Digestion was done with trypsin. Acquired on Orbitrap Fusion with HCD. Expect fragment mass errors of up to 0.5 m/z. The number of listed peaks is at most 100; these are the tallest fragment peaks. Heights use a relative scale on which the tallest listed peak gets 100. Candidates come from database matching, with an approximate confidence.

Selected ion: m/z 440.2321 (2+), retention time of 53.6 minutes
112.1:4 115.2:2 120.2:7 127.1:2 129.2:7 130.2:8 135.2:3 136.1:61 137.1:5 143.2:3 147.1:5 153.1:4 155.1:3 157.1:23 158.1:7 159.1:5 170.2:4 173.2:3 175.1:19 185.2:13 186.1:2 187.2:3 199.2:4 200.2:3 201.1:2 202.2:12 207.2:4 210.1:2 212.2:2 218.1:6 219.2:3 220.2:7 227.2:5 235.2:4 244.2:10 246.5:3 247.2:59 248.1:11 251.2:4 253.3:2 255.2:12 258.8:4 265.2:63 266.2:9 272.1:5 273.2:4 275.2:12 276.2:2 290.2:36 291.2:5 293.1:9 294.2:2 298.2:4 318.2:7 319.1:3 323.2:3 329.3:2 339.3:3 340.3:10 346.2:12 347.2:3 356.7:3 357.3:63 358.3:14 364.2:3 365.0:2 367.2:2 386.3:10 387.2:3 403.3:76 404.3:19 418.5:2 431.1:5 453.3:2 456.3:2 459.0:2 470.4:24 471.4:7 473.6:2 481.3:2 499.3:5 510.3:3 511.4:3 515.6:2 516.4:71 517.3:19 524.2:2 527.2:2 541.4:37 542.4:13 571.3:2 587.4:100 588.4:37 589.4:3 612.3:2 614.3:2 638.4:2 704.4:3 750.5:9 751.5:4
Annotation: 175.1 y1 +R; 290.2 y2 +S(+27.99); 403.3 y3 +L; 516.4 y4 +L; 587.4 y5 +A; 750.5 y6 +Y; 293.1 b2 +EY; 364.2 b3 +A; 157.1 y1-H2O; 272.1 y2-H2O; 386.3 y3-NH3; 499.3 y4-NH3; 275.2 b2-H2O; 346.2 b3-H2O; 265.2 a2; 136.1 immonium Y; 387.2 y3-NH3 13C; 404.3 y3 13C; 517.3 y4 13C; 588.4 y5 13C; 751.5 y6 13C
Potential peptides:
1) EYALLS(+27.99)R, probability 90%
Precursor mass error: -0.2 ppm | Matched intensity: 54% | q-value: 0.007